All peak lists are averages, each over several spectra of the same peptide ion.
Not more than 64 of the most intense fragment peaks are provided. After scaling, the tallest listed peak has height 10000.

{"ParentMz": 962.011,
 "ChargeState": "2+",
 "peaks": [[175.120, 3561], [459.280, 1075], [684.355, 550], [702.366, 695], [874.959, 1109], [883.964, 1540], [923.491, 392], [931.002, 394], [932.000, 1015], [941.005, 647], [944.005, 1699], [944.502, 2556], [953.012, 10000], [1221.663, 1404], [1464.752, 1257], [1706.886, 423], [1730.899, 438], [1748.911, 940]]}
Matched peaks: y1 at 175.120, y3 at 459.280, y6-H2O at 684.355, y6 at 702.366, b17²⁺ at 874.959, parent-H2O²⁺ at 953.012, b12 at 1221.663, b15 at 1464.752, b17-H2O at 1730.899, b17 at 1748.911
Best match: LVTPGIRPQGSDAGDQRR (low, 60%)

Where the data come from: Source species: Escherichia coli. Dissociation method: HCD.